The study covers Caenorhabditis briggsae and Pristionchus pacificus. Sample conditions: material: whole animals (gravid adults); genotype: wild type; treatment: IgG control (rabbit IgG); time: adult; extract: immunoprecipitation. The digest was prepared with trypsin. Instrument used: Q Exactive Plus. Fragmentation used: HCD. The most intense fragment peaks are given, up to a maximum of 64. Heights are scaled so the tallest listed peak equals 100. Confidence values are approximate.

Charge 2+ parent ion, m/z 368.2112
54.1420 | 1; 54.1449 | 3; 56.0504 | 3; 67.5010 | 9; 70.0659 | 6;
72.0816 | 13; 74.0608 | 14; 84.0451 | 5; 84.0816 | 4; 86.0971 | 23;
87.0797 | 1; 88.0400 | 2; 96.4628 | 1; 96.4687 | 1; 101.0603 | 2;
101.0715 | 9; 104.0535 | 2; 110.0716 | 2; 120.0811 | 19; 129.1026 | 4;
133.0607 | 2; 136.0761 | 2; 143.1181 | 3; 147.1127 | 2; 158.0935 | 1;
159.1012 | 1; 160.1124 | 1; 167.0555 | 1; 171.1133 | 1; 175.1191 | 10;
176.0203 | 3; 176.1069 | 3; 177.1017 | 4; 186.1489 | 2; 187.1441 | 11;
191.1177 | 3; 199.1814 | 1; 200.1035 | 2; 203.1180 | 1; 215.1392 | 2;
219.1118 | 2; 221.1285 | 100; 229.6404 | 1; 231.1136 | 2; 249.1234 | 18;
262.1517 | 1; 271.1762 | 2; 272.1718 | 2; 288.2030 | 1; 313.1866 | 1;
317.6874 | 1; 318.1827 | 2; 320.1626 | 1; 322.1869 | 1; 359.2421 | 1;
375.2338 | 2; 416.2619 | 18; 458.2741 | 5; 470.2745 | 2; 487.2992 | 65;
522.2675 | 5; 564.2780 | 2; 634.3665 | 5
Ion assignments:
y1 +R: 175.1191
y2 +L: 288.2030
y3 +A: 359.2421
y4 +G: 416.2619
y5 +A: 487.2992
y6 +F: 634.3665
y6++: 317.6874
b2 +TF: 249.1234
b3 +A: 320.1626
y1-NH3: 158.0935
y2-NH3: 271.1762
y5-NH3: 470.2745
b2-H2O: 231.1136
a1: 74.0608
a2: 221.1285
internal FA-CO: 191.1177
internal AGA: 200.1035
internal FA: 219.1118
internal AGAL: 313.1866
imm L/I: 86.0971
imm F: 120.0811
Candidate sequences: {"TFAGALR": "99%"}
Modified residues: none
Formula: C33H54N10O9
Mass error: +0.4 ppm
Backbone bonds with an ion: 6 of 6
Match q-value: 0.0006
From protein: Uncharacterized protein (WBGene00113968, A0A2A6BKQ8)
Residues: 189-195
Protein's organism: Pristionchus pacificus
Residues whose order the peaks leave open: none